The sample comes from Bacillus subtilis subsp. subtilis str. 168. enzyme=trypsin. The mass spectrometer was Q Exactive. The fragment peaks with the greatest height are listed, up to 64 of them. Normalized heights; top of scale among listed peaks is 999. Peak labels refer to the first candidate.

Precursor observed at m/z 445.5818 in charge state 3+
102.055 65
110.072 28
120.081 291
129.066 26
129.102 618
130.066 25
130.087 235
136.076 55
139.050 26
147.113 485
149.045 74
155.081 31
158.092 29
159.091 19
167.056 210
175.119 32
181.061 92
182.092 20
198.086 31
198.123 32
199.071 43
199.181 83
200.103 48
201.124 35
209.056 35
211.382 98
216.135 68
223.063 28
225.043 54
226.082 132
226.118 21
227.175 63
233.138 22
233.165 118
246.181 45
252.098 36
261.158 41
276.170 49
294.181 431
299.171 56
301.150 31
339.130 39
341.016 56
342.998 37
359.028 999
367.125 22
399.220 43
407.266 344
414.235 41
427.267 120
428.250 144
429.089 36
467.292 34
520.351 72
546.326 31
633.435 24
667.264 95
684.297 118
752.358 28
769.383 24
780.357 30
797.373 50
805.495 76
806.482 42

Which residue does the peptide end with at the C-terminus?
Lysine, K.

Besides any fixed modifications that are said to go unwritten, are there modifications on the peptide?
No modifications to list.

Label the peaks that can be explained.
147.113 = y_1 +K; 294.181 = y_2 +F; 407.266 = y_3 +L; 520.351 = y_4 +I; 633.435 = y_5 +L; 467.292 = y_8 2+ +KGD; 546.326 = y_10 2+ +AS; 129.102 = y_1-H2O; 130.087 = y_1-NH3; 276.170 = y_2-H2O; 226.082 = b_2-H2O; 684.297 = b_7-H2O; 797.373 = b_8-H2O; 102.055 = a_1; 301.150 = internal-KGD; 414.235 = internal-KGDL; 120.081 = imm. F

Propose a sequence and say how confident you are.
- ENASKGDLILFK: 99%

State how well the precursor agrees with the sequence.
theoretical_mz=445.5820; error=-0.4 ppm.

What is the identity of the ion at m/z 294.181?
The peak at m/z 294.181 comes from y_2, that is, the last 2 residues (FK), charge 1+.

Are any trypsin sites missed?
After K5; 1 in total.